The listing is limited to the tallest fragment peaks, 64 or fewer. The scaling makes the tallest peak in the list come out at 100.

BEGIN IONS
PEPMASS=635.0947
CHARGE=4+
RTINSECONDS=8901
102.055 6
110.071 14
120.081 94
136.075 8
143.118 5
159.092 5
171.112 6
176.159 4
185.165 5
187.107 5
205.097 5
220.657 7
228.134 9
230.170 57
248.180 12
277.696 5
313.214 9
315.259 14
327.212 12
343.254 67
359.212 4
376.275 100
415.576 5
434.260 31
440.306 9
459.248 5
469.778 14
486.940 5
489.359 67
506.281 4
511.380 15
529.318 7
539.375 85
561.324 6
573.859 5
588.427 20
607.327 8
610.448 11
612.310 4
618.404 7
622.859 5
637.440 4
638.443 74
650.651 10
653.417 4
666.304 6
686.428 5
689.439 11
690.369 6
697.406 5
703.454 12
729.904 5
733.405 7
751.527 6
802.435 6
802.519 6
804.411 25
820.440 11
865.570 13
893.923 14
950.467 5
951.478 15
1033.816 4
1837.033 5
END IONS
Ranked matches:
#1 (tmt)-LPVVIGGLLDVDC(cam)SEDVIK(tmt) with a calcium ion in place of two protons (+37.947 Da); the site is not settled (highly likely, 90%)
Neutral mass: 2536.350 Da
Annotated peaks:
- 102.055: immonium E
- 143.118: IG-CO internal
- 171.112: IG internal
- 228.134: IGG internal
- 230.170: whole tag
- 315.259: a1
- 343.254: b1
- 376.275: y1
- 440.306: b2
- 489.359: y2
- 511.380: a3
- 539.375: b3
- 588.427: y3
- 610.448: a4
- 638.443: b4
- 666.304: y9++
- 686.428: y4-NH3
- 703.454: y4
- 751.527: b5
- 865.570: b7
- 893.923: y14++
- 950.467: y15++

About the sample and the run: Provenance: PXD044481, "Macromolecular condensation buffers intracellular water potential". Organism of origin: Mus musculus. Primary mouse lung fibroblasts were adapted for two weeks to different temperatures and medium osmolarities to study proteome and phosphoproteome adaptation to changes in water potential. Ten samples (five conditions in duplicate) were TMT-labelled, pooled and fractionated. Sample details: material: primary lung fibroblasts; tmt channels: control, hypoosmotic, hyperosmotic, low temperature, high temperature (duplicates) mixed in one run. The digest was prepared with trypsin. Fragment spectra were generated by HCD and measured on Q Exactive.